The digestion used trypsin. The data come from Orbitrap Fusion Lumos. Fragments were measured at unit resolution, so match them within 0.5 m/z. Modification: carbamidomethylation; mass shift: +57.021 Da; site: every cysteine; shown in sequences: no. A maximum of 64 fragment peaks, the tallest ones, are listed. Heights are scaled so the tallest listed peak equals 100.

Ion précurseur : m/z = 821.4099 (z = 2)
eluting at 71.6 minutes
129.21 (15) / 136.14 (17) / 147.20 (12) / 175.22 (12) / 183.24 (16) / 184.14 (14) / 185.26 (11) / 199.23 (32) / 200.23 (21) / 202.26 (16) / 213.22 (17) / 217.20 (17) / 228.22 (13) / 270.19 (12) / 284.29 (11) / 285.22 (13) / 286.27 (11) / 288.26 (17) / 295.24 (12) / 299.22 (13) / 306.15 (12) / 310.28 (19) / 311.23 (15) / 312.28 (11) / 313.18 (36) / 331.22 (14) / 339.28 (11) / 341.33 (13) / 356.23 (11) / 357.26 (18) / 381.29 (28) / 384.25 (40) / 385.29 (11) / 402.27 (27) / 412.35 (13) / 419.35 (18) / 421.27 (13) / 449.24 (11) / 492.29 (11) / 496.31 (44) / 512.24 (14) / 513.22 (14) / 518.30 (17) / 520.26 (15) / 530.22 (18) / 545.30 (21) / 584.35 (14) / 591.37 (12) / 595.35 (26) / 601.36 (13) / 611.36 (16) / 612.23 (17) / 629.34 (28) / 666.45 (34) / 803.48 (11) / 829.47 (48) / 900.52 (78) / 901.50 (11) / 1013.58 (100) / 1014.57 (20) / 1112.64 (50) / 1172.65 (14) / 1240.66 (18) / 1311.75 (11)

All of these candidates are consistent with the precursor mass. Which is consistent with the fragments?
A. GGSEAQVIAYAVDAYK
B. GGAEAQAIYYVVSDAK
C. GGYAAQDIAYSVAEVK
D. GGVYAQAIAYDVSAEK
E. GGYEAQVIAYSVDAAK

Option A, GGSEAQVIAYAVDAYK. Matched b and y ions: 17 for A, 1 for B, 3 for C, 1 for D and 3 for E.

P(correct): 99%
Assignments:
y1-H2O 129.21
immonium Y 136.14
y1 147.20
b3 202.26
y2 310.28
b4-H2O 313.18
b4 331.22
y3 381.29
b5-H2O 384.25
b5-H2O isotope 385.29
b5 402.27
y4 496.31
b6-H2O 512.24
b6-NH3 513.22
b6 530.22
y5 595.35
a7 601.36
b7-H2O 611.36
b7-NH3 612.23
b7 629.34
y6 666.45
y7 829.47
y8 900.52
y8 isotope 901.50
y9 1013.58
y9 isotope 1014.57
y10 1112.64
y11 1240.66
y12 1311.75